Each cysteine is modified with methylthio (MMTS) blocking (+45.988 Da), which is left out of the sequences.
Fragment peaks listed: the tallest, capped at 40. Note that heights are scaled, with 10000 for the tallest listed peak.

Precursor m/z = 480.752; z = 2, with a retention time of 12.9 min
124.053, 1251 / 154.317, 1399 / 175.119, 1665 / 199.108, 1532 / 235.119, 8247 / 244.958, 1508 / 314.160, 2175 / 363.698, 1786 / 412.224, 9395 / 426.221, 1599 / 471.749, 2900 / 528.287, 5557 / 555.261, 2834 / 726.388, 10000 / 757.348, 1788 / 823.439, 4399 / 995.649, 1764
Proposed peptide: HPPTPANAR
Match probability: 98%
Modifications: none
Elemental formula: C41H65N15O12
Calculated monoisotopic mass: 959.4937 Da
Matched intensity: 80%
Bonds covered: 4 of 8
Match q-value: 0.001
Observed mass: 959.489 Da
Residues whose order the peaks leave open: P3-T4, P5-A8
Peak assignments: y1 175.12; y5 528.29; y7 726.39; y7^2 363.70; y8 823.44; y8^2 412.22; b2 235.12; b3-H2O 314.16; precursor-H2O^2 471.75; internal PT 199.11

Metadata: Sample: Marchantia polymorpha. For digestion, trypsin was used. Instrument: Orbitrap Exploris 480; fragmentation: HCD.